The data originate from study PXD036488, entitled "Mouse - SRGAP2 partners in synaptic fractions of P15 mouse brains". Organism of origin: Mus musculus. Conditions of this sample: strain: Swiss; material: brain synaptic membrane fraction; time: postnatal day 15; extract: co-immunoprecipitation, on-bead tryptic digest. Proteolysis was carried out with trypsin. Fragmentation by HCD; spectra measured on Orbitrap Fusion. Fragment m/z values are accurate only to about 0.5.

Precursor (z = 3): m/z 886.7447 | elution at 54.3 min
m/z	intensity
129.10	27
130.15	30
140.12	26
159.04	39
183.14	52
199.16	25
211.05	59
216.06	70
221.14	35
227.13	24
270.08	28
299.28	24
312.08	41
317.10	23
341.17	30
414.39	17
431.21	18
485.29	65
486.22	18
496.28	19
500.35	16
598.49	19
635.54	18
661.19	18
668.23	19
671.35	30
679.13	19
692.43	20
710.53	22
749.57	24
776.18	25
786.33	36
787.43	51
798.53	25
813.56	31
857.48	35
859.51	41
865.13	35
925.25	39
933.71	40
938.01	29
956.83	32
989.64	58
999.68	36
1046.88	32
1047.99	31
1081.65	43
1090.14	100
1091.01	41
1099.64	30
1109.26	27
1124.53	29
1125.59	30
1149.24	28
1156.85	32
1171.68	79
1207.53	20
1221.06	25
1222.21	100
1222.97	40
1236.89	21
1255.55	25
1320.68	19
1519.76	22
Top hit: SQTYSNGFGAARDGLEFADADAPAAR
Estimated confidence: almost certain
Mods: none; Elemental formula: C113H168N34O41; Cleavages seen: 10 of 25; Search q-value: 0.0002; Taxon: Mus musculus; Precursor neutral mass: 2657.212 Da; Stretches of unproven order: S1-Q2, T3-Y4, G7-F17, A20-D21, P23-A24, A25-R26
Annotation:
mz,ion
159.04,y(3) 2+ or b(3) 2+
199.16,b(2)-NH3
216.06,b(2)
299.28,y(3)-H2O or b(3)-H2O
317.10,y(3) or b(3)
414.39,y(4)
485.29,y(5)
486.22,y(5) 13C
671.35,y(7)
786.33,y(8)
857.48,y(9)
989.64,y(20) 2+
1046.88,y(21) 2+
1090.14,y(22) 2+
1171.68,y(23) 2+ or b(23) 2+
1207.53,b(24) 2+
1222.21,y(24) 2+